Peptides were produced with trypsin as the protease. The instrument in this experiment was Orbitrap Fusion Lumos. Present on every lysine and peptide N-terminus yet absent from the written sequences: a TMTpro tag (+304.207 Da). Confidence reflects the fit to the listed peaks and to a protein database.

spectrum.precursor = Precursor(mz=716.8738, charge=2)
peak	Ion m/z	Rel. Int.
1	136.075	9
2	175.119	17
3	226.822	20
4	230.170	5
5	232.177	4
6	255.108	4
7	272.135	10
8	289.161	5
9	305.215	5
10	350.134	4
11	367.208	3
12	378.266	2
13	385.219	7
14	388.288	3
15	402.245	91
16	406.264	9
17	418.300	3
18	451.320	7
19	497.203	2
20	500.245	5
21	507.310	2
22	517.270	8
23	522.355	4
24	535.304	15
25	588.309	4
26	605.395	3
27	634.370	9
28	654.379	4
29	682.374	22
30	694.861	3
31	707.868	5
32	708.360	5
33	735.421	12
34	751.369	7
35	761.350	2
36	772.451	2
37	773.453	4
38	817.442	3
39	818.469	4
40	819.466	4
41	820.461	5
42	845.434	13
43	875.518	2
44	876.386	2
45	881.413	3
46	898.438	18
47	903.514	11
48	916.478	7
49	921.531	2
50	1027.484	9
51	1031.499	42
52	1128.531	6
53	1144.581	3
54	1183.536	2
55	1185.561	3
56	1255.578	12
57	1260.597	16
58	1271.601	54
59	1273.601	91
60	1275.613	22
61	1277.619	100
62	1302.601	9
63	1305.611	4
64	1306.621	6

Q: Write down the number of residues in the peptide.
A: A total of 9 residues.

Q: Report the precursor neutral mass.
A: Using (m/z − 1.00728) × 2, the mass is 1431.733 Da.

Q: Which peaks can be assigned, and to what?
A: 175.12 = y1 +R, 289.16 = y2 +N, 402.25 = y3 +L, 517.27 = y4 +D, 588.31 = y5 +A, 751.37 = y6 +Y, 898.44 = y7 +F, 1027.48 = y8 +E, 406.26 = b1 +T, 535.30 = b2 +E, 682.37 = b3 +F, 845.43 = b4 +Y, 916.48 = b5 +A, 1031.50 = b6 +D, 1144.58 = b7 +L, 272.14 = y2-NH3, 385.22 = y3-NH3, 500.25 = y4-NH3, 881.41 = y7-NH3, 378.27 = a1, 507.31 = a2, 654.38 = a3, 817.44 = a4, 707.87 = precursor-H2O(2+), 708.36 = precursor-NH3(2+), 350.13 = int. YAD, 497.20 = int. FYAD, 136.08 = imm. Y, 305.22 = cleaved tag

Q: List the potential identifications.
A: TEFYADLNR
Est. probability: 99%
Not ruled out: -

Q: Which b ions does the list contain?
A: b1, b2, b3, b4, b5, b6 and b7.

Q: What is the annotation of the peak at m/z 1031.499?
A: m/z 1031.499 is identified as b6, representing the first 6 residues (TEFYAD), charge 1+.

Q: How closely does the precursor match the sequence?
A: Computed m/z 716.8732, giving +0.8 ppm error.